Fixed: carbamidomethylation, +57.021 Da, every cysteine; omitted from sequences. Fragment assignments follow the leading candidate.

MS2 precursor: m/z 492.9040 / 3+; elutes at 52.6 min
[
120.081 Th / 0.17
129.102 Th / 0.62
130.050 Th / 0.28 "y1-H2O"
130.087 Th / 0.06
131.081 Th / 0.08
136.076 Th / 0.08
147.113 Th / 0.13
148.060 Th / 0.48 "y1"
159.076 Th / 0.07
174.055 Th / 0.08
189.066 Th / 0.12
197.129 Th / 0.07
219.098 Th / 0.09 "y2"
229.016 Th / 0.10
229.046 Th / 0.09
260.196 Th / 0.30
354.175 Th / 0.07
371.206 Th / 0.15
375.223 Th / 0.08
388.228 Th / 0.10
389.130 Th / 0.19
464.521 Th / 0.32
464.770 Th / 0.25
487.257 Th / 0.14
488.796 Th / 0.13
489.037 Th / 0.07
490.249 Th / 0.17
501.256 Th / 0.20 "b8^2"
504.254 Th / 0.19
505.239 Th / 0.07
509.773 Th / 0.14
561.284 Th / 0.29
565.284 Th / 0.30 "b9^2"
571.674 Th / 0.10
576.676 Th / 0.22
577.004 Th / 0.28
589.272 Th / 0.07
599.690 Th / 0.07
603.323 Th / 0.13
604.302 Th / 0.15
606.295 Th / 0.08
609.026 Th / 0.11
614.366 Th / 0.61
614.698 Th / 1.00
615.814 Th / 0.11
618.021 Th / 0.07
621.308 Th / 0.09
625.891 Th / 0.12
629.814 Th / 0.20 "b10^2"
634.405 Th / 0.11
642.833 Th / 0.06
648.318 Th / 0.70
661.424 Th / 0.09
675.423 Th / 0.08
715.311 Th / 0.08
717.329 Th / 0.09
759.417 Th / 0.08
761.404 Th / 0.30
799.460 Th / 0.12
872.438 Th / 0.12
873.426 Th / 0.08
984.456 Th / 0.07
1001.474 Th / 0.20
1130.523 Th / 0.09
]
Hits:
1. KEDIERMVQEAE	0.90
PTMs: none
Monoisotopic mass: 1475.6926 Da
Explained intensity: 14%
Bond coverage: 4 of 11
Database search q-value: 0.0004
Protein: Heat shock cognate 71 kDa protein (HSPA8, P11142)
Position in protein: 512-523
Observed mass: 1475.690 Da
Residues whose order the peaks leave open: K1-V8

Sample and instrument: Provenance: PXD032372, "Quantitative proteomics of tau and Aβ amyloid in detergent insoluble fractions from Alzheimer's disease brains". The sample was taken from Homo sapiens. Sample conditions: material: frontal cortex; clinical group: Alzheimer's disease. Enzymatic digestion was performed using Lys-N. These are HCD spectra acquired on Orbitrap Eclipse.